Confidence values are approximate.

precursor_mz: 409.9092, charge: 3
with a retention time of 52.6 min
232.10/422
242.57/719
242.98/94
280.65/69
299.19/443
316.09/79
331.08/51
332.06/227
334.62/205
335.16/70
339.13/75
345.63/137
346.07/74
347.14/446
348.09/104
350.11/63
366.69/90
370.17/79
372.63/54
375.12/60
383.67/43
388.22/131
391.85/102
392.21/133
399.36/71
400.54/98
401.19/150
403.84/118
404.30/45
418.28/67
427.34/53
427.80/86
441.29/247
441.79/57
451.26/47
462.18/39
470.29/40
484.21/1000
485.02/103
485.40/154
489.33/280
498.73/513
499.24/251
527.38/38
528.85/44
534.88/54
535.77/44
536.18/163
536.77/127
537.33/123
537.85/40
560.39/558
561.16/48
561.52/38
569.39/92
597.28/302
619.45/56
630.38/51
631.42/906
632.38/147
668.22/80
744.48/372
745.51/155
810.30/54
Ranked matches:
- (+304.21)-IAAALHDGR (prob. 0.99)
PTMs: a TMTpro tag on the N-terminus | Chemical formula: C47[13C]7H91N15[15N]2O15 | Monoisotopic mass: 1226.7056 Da | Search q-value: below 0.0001 | Protein match: Cobalt-precorrin-6y C5-methyltransferase (KY5_6088c, A0A291QHW5) | Residues whose order the peaks leave open: none
Peaks accounted for:
232.10/422 = y(2)
242.57/719 = y(4)^2
242.98/94 = ?
280.65/69 = ?
299.19/443 = y(5)^2
316.09/79 = ?
331.08/51 = ?
332.06/227 = ?
334.62/205 = y(6)^2
335.16/70 = ?
339.13/75 = ?
345.63/137 = ?
346.07/74 = ?
347.14/446 = y(3)
348.09/104 = ?
350.11/63 = ?
366.69/90 = ?
370.17/79 = y(7)^2
372.63/54 = ?
375.12/60 = ?
383.67/43 = ?
388.22/131 = ?
391.85/102 = ?
392.21/133 = ?
399.36/71 = ?
400.54/98 = ?
401.19/150 = ?
403.84/118 = ?
404.30/45 = ?
418.28/67 = b(1)
427.34/53 = ?
427.80/86 = ?
441.29/247 = b(6)^2
441.79/57 = ?
451.26/47 = ?
462.18/39 = ?
470.29/40 = ?
484.21/1000 = y(4)
485.02/103 = y(4) M+1
485.40/154 = ?
489.33/280 = b(2)
498.73/513 = b(7)^2
499.24/251 = ?
527.38/38 = b(8)^2
528.85/44 = ?
534.88/54 = ?
535.77/44 = ?
536.18/163 = ?
536.77/127 = ?
537.33/123 = ?
537.85/40 = ?
560.39/558 = b(3)
561.16/48 = ?
561.52/38 = ?
569.39/92 = ?
597.28/302 = y(5)
619.45/56 = ?
630.38/51 = ?
631.42/906 = b(4)
632.38/147 = b(4) M+1
668.22/80 = ?
744.48/372 = b(5)
745.51/155 = b(5) M+1
810.30/54 = ?

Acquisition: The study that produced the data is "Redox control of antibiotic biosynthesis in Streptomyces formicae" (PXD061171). This sample is of Streptomyces formicae origin. Recorded for this sample: material: whole-cell biomass; medium: SFM agar; time: 5 days growth. Digestion protease: trypsin. Instrument: Orbitrap Eclipse; fragmentation: CID. Fragments were measured at unit resolution, so match them within 0.5 m/z.